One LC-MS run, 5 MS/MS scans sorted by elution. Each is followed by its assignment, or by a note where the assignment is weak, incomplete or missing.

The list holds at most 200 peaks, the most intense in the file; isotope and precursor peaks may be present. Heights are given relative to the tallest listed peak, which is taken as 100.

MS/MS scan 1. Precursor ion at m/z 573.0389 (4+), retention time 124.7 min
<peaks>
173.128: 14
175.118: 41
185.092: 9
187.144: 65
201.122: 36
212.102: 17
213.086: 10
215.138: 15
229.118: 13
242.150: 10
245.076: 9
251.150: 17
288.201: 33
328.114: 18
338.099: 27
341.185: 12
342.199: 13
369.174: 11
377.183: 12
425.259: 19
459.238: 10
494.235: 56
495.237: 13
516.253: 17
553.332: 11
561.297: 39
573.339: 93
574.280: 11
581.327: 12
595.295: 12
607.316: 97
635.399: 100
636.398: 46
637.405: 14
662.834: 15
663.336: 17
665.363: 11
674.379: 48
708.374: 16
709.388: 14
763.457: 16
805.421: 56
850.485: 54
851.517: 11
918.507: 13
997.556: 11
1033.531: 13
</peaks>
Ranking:
1) HLQDLIDEPDDFSQPIHLR as its M+1 isotope	99%
Calculated mass: 2287.1233 Da
Precursor neutral mass: 2288.126 Da (M+1 peak)
Order not shown by the fragments: H1-L2, Q3-D4, I6-E8, P9-D11, P15-I16
Marked peaks:
* 175.118 = y1
* 288.201 = y2
* 425.259 = y3
* 635.399 = y5
* 763.457 = y6
* 850.485 = y7
* 997.556 = y8
* 662.834 = y11++
* 251.150 = b2
* 494.235 = b4
* 607.316 = b5
* 185.092 = internal PD-CO
* 201.122 = internal DL-CO
* 213.086 = internal PD
* 229.118 = internal DL
* 242.150 = internal LQ
* 245.076 = internal DE
* 328.114 = internal PDD
* 342.199 = internal DLI
* 495.237 = b4 iso1
* 636.398 = y5 iso1
* 637.405 = y5 iso2
* 663.336 = y11++ iso1

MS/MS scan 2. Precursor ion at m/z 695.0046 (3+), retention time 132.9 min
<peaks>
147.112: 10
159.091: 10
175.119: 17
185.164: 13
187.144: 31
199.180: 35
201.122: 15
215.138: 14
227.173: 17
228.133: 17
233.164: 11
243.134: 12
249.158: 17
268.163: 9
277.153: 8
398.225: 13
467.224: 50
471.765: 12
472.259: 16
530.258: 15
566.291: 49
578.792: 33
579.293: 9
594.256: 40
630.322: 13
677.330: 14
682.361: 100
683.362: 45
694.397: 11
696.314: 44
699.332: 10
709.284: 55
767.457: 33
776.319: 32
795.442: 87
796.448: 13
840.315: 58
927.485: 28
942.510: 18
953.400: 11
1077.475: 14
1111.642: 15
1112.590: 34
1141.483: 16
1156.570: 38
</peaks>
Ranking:
1) RQPSVNLFSTLMN[Deamidated]GNM[Oxidation]EK	90%
Calculated mass: 2081.9874 Da
Precursor neutral mass: 2081.992 Da
Order not shown by the fragments: R1-N6, S9-T10, G14-E17
Marked peaks:
* 147.112 = y1
* 594.256 = y5
* 709.284 = y6
* 840.315 = y7
* 953.400 = y8
* 1141.483 = y10
* 682.361 = b6
* 795.442 = b7
* 398.225 = b7++
* 942.510 = b8
* 471.765 = b8++
* 530.258 = y5-CH4SO
* 776.319 = y7-CH4SO
* 1077.475 = y10-CH4SO
* 1112.590 = b10-H2O
* 187.144 = internal TL-CO
* 215.138 = internal TL
* 228.133 = internal NL
* 683.362 = b6 iso1
* 796.448 = b7 iso1

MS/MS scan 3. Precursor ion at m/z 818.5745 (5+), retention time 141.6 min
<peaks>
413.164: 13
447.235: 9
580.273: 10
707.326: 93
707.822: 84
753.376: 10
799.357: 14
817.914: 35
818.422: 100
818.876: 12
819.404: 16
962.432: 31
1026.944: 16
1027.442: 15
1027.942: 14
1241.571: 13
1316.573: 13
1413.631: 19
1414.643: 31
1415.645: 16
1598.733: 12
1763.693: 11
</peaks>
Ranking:
1) EALEHPYLQTYHDPNDEPEGEPIPPSFFEFDHYK as its M+1 isotope	60%
Precursor neutral mass: 4087.836 Da (M+1 peak)
Marked peaks:
* 447.235 = y3
* 1316.573 = y10
* 1413.631 = y11
* 707.326 = y11++
* 580.273 = b5
* 799.357 = b13++
* 962.432 = b16++
* 1026.944 = b17++
* 413.164 = internal EPEG
* 707.822 = y11++ iso1
* 1027.442 = b17++ iso1
* 1027.942 = b17++ iso2
* 1414.643 = y11 iso1
* 1415.645 = y11 iso2

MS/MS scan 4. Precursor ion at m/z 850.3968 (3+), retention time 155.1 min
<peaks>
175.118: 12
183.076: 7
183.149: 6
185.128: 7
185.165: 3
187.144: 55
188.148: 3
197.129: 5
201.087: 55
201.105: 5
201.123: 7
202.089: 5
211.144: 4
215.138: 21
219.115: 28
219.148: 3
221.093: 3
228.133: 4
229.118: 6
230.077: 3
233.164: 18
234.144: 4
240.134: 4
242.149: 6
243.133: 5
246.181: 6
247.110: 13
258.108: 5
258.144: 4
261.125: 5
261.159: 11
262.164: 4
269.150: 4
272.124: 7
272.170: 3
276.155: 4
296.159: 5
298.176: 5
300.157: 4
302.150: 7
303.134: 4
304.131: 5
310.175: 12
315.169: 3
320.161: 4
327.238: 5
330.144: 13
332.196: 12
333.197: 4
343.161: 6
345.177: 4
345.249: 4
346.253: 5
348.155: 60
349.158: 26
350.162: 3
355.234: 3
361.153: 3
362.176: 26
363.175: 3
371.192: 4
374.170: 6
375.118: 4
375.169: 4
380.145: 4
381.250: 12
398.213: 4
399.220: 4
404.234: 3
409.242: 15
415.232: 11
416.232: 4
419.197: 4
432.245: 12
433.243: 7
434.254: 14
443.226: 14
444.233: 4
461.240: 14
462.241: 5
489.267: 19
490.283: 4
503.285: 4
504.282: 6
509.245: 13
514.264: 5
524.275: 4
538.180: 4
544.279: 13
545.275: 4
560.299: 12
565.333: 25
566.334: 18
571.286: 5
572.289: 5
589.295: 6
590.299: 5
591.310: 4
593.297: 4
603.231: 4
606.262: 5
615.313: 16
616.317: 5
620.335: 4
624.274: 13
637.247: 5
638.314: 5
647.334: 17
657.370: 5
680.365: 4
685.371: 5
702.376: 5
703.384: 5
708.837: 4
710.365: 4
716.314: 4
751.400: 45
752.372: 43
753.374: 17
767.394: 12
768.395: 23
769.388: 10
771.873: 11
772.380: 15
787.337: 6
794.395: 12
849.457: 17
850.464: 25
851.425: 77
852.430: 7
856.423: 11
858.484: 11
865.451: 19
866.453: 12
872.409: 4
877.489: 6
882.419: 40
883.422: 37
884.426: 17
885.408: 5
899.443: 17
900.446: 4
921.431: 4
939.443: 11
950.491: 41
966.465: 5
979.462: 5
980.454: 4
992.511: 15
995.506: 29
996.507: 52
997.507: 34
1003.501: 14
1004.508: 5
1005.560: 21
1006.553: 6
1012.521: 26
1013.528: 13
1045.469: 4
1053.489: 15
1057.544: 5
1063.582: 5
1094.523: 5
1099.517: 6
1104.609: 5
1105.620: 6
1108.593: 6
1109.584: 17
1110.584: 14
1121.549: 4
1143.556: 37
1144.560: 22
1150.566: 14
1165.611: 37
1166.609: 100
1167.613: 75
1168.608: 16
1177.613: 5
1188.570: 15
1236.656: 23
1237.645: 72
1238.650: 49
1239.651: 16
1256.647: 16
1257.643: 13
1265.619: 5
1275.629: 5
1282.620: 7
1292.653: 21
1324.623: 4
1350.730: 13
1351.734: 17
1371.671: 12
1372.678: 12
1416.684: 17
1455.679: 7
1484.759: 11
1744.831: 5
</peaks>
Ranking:
1) TLM[Oxidation]VNDDGSDLDIMFIHASFYK as its M+1 isotope	98%
Calculated mass: 2547.1662 Da
Precursor neutral mass: 2548.169 Da (M+1 peak)
Order not shown by the fragments: T1-L2, N5-D10, S19-F20, Y21-K22
Marked peaks:
* 310.175 = y2
* 544.279 = y4
* 615.313 = y5
* 752.372 = y6
* 865.451 = y7
* 1012.521 = y8
* 1143.556 = y9
* 1256.647 = y10
* 1371.671 = y11
* 1484.759 = y12
* 215.138 = b2
* 362.176 = b3
* 461.240 = b4
* 995.506 = y8-NH3
* 921.431 = y16-NH3++
* 197.129 = b2-H2O
* 298.176 = b3-CH4SO
* 443.226 = b4-H2O
* 787.337 = b7-H2O
* 187.144 = a2
* 433.243 = a4
* 361.153 = internal M[Oxidation]VN
* 188.148 = a2 iso1
* 444.233 = b4-H2O iso1
* 462.241 = b4 iso1
* 616.317 = y5 iso1
* 753.374 = y6 iso1
* 866.453 = y7 iso1
* 996.507 = y8-NH3 iso1
* 997.507 = y8-NH3 iso2
* 1013.528 = y8 iso1
* 1144.560 = y9 iso1
* 1257.643 = y10 iso1
* 1372.678 = y11 iso1

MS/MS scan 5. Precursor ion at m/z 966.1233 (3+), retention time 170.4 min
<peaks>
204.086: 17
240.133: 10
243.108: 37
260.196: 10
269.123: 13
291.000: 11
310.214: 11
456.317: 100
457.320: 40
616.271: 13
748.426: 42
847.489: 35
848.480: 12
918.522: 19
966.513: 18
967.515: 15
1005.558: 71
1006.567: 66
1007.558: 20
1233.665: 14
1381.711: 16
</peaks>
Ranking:
1) GNAAYGVGLLC[Methylthio]EYASM[Oxidation]DISAVYEPVLK as its M+1 isotope	90%
Calculated mass: 2894.3540 Da
Precursor neutral mass: 2895.348 Da (M+1 peak)
Order not shown by the fragments: G1-A3, A4-M16, D17-I18, Y22-E23, P24-V25, L26-K27
Marked peaks:
* 260.196 = y2
* 456.317 = y4
* 748.426 = y6
* 847.489 = y7
* 918.522 = y8
* 1005.558 = y9
* 1233.665 = y11
* 243.108 = b3
* 616.271 = b7-NH3
* 310.214 = internal PVL
* 457.320 = y4 iso1
* 1006.567 = y9 iso1

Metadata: The sample comes from Saccharomyces cerevisiae. Experimental condition: material: whole cell lysate, affinity pulldown eluate; medium: YPD; time: mid-exponential phase. Enzyme: trypsin. The mass spectrometer was Q Exactive.